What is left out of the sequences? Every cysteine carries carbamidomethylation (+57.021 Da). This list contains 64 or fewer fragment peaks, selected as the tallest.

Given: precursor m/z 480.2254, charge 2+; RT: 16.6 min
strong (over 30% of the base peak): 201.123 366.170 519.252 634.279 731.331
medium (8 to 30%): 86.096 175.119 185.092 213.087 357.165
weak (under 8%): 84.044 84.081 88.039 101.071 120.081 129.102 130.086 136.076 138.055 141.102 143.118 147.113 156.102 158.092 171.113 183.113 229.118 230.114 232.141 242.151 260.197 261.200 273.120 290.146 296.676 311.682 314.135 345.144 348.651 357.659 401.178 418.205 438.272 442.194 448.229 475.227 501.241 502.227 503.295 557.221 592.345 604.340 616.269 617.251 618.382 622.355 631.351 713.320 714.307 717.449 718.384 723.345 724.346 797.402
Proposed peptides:
1. DIPDTQDR - 99%
Molecular formula: C38H62N12O17 | Calculated mass: 958.4356 Da | Mass error: +0.7 ppm | Bond coverage: 6 of 7 | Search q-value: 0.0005 | From protein: Transmembrane protein (KIW84_034580, A0A9D5B4J9) | Protein positions: 75-82 | Species: Pisum sativum | Residues the ladder does not order: D1-I2
Peak annotations: immonium Q-NH3 84.04; immonium L/I 86.10; a1 88.04; immonium Q 101.07; y1-NH3 158.09; y1 175.12; internal PD-CO 185.09; a2 201.12; internal PD 213.09; b2 229.12; internal TQ 230.11; y2-NH3 273.12; y2 290.15; internal PDT 314.14; internal DTQ 345.14; y6-H2O 2+ 357.17; y6-NH3 2+ 357.66; y6 2+ 366.17; y3-NH3 401.18; y3 418.21; internal PDTQ 442.19; y4-H2O 501.24; y4-NH3 502.23; y4 519.25; internal PDTQD 557.22; y5-H2O 616.27; y5-NH3 617.25; y5 634.28; y6-H2O 713.32; y6-NH3 714.31; y6 731.33

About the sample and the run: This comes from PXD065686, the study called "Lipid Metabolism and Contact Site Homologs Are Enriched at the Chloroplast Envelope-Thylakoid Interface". Organism(s): Lathyrus oleraceus. Sample conditions: material: chloroplast membrane fraction; extract: sucrose gradient membrane fraction, in-gel tryptic digest. Enzymatic digestion was performed using trypsin. Instrument | Orbitrap Eclipse.